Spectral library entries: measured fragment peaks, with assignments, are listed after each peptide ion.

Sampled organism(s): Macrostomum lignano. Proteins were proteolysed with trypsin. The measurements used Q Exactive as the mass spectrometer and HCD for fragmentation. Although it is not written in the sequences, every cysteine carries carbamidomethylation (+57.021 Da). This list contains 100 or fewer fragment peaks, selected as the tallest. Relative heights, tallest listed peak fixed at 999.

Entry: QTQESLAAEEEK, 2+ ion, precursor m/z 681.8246
101.072 850 a1
102.056 76 imm E
119.082 52
129.066 209
129.102 291 y1-18
130.086 230 y1-17
140.071 279
143.082 68 internal-AA
147.113 406 y1
184.108 291
185.092 409
194.093 67
195.076 209
201.087 252 internal-AE
202.119 259 a2
209.523 57
209.536 688
209.551 999
209.560 572
209.569 174
209.581 57
212.104 514 b2-18
213.087 274 b2-17
215.139 57
225.124 57
230.114 422 b2
235.303 50
240.134 92
241.083 319 internal-EE-18
258.108 337 internal-QE
258.145 351 y2-18
259.093 84 internal-EE
262.761 52
272.159 55 internal-SLA
276.156 349 y2
297.119 303
303.177 61
310.104 74
322.153 66
323.135 783
327.131 89
330.130 88 internal-AEE
340.161 182 b3-18
341.146 559 b3-17
353.182 62
387.188 449 y3-18
388.136 72 internal-EEE
405.198 261 y3
452.177 57
454.230 55
470.188 227 b4-17
516.231 172 y4-18
521.199 87
534.240 220 y4
539.210 178
547.250 80
557.221 89 b5-17
583.272 58
605.279 672 y5
651.312 87
672.821 351 prec-18^2+
676.317 930 y6
677.296 64
740.358 96 b7-18
776.363 58
789.401 409 y7
811.394 108 b8-18
876.432 844 y8
940.434 174 b9-18
987.456 174 y9-18
990.454 76
991.448 81
1005.476 496 y9
1116.503 177 y10-17
1133.531 187 y10
1234.581 60 y11
Confidence: 99%